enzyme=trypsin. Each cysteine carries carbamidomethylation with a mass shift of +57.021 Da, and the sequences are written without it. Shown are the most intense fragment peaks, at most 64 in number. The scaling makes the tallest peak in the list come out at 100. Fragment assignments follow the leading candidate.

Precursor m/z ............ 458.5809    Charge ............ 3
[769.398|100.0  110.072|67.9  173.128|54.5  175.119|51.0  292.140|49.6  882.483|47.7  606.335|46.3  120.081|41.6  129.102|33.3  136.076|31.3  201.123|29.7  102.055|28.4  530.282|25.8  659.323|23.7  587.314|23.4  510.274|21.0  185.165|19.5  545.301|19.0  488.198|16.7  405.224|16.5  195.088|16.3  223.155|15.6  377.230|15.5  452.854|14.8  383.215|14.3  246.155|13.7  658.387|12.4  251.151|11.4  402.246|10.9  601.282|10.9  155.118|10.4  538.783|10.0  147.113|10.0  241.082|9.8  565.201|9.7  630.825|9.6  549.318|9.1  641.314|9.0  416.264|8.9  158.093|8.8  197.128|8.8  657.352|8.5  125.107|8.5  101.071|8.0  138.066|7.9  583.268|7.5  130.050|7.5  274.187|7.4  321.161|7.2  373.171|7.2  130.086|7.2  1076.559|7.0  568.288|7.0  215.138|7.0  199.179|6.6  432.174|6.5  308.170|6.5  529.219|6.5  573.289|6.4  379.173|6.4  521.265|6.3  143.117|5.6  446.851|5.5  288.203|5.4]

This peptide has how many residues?
Residues: 12.

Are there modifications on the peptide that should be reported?
No, none.

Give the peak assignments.
175.119 y1, 274.187 y2, 402.246 y3, 549.318 y4, 606.335 y5, 769.398 y6, 882.483 y7, 510.274 y8(2+), 1076.559 y9, 538.783 y9(2+), 587.314 y10(2+), 630.825 y11(2+), 201.123 b2, 158.093 y1-NH3, 173.128 a2, 195.088 internal GH, 223.155 internal HI-CO, 251.151 internal HI, 292.140 internal PGH, 308.170 internal GHI, 379.173 internal SPGH, 405.224 internal PGHI, 568.288 internal PGHIY, 101.071 imm(Q), 110.072 imm(H), 120.081 imm(F), 136.076 imm(Y)

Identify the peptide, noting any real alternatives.
#1 LSPGHIYGFQVR 99%

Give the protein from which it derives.
Ephrin type-B receptor 6 (Ephb6, O08644), residues 543 to 554 (other genes whose proteins hold it: 1).

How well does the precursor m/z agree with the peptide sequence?
The mass error is -3.1 ppm, as the calculated m/z is 458.5823.